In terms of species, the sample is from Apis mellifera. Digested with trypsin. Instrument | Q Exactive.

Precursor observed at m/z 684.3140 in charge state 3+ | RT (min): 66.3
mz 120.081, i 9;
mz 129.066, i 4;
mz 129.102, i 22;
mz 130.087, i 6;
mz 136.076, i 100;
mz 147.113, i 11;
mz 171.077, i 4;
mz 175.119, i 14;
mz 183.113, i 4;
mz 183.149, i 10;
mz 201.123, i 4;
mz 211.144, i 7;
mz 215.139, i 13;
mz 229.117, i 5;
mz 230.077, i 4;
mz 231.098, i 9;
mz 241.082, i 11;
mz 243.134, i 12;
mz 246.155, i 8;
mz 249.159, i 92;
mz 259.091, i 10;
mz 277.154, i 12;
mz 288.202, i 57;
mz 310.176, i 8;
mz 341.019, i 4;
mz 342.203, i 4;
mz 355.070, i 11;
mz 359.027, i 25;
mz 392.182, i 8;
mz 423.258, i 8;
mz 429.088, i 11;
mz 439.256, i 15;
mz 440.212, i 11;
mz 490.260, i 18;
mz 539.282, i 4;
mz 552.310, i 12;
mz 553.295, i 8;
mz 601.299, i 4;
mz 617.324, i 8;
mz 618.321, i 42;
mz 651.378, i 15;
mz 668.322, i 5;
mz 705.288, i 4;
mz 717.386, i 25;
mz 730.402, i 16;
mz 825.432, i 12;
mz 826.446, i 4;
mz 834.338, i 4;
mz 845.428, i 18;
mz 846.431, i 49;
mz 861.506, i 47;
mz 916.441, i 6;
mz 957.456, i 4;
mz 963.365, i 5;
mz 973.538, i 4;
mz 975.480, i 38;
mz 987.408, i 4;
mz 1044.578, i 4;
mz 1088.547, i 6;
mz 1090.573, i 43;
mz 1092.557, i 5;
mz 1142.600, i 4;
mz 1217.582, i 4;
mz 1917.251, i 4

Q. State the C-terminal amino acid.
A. It is arginine (R).

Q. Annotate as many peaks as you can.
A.
175.119 y1
288.202 y2
490.260 y4
601.299 y5-NH3
618.321 y5
705.288 b7
717.386 y6
834.338 b8
846.431 y7
957.456 y8-H2O
963.365 b9
975.480 y8
1088.547 y9
1217.582 y10

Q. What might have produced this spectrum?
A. {"MSATEGQEELEEVQSDLR": "almost certain, 99%"}

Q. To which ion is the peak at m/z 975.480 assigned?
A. m/z 975.480, ion y8, the last 8 residues (EEVQSDLR), charge 1+.

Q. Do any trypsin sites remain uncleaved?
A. Zero missed sites.

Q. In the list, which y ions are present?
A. y1, y2, y4, y5, y6, y7, y8, y9 and y10.